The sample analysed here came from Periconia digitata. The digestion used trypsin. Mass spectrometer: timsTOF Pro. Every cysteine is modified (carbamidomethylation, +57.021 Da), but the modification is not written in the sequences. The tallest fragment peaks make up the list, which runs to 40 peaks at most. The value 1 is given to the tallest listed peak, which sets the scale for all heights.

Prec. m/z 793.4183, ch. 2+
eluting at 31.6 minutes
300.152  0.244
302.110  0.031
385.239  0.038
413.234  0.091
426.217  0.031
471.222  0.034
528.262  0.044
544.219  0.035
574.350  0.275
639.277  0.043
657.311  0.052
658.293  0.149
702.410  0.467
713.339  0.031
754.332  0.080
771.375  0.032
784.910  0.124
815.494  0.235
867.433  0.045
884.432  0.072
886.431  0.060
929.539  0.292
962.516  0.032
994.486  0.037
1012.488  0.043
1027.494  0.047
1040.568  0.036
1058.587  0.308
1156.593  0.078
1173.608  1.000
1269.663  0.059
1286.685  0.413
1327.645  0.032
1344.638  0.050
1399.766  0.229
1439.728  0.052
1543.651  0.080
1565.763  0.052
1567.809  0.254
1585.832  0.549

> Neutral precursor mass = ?
The calculation (m/z − 1.00728) × 2 returns 1584.822 Da.

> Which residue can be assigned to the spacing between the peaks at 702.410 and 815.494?
It works out to 113.084, which fits leucine or isoleucine (L/I) (residue mass 113.084).

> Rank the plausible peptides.
- GELIDENIQSNILK, probability 99%

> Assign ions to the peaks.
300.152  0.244 b3
302.110  0.031 n/a
385.239  0.038 a4
413.234  0.091 b4
426.217  0.031 n/a
471.222  0.034 n/a
528.262  0.044 b5
544.219  0.035 n/a
574.350  0.275 y5
639.277  0.043 n/a
657.311  0.052 b6
658.293  0.149 n/a
702.410  0.467 y6
713.339  0.031 n/a
754.332  0.080 b7-NH3
771.375  0.032 n/a
784.910  0.124 precursor-NH3 2+
815.494  0.235 y7
867.433  0.045 n/a
884.432  0.072 b8
886.431  0.060 n/a
929.539  0.292 y8
962.516  0.032 n/a
994.486  0.037 b9-H2O
1012.488  0.043 b9
1027.494  0.047 n/a
1040.568  0.036 y9-H2O
1058.587  0.308 y9
1156.593  0.078 y10-NH3
1173.608  1.000 y10
1269.663  0.059 y11-NH3
1286.685  0.413 y11
1327.645  0.032 n/a
1344.638  0.050 n/a
1399.766  0.229 y12
1439.728  0.052 b13
1543.651  0.080 n/a
1565.763  0.052 n/a
1567.809  0.254 n/a
1585.832  0.549 precursor

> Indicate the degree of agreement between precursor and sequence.
The computed m/z is 793.4252; the error is therefore -8.7 ppm.

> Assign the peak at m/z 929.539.
The signal at m/z 929.539 is annotated y8: the last 8 residues (NIQSNILK), charge 1+.